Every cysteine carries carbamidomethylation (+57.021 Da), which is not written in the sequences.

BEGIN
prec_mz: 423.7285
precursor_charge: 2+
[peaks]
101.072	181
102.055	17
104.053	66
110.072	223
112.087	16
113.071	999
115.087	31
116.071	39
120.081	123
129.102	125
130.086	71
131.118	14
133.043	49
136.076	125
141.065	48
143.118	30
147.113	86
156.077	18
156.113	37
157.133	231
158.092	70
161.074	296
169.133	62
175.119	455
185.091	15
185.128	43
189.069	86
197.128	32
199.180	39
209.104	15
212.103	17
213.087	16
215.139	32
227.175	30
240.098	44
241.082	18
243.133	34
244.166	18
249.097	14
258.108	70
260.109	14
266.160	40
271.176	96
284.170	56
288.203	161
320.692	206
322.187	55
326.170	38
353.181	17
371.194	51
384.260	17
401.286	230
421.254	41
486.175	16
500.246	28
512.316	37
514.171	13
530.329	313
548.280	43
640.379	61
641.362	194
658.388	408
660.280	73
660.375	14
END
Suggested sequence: GMQEIIR
Probability correct: 0.99
Chemical formula: C35H63N11O11S; Precursor mass error: -0.6 ppm; Explained intensity: 52%; Protein match: Glycerol-3-phosphate dehydrogenase [NAD(+)] (NCU00742, Q7SED6); Protein positions: 411-417; Species: Neurospora crassa; Neutral mass: 845.442 Da; Order not shown by the fragments: G1-M2
Explained peaks:
immonium Q 101.072
immonium E 102.055
immonium M 104.053
immonium R-NH3 112.087
y1-NH3 158.092
a2 161.074
y1 175.119
b2 189.069
II-CO internal 199.180
EI-CO internal 215.139
II internal 227.175
QE-H2O internal 240.098
EI internal 243.133
QE internal 258.108
y2-NH3 271.176
y2 288.203
y5-H2O^2 320.692
QEI-H2O internal 353.181
QEI internal 371.194
y3-NH3 384.260
y3 401.286
y4-H2O 512.316
y4 530.329
y5-H2O 640.379
y5-NH3 641.362
y5 658.388

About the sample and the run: Taxon: Neurospora crassa. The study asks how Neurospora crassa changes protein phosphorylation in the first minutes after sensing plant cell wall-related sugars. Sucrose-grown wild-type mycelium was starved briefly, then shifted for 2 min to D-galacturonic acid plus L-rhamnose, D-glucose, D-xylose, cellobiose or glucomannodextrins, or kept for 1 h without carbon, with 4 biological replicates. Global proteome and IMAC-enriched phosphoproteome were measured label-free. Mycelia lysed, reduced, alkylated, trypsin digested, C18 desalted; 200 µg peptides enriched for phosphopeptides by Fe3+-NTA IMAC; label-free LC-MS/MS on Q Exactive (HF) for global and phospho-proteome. Conditions of this sample: strain: FGSC 2489; genotype: wild type; medium: Vogel's salts, pre-grown on 2% sucrose; treatment: glucomannodextrins; dose: 2 mM; time: 2 minute. Enzyme used for proteolysis: trypsin.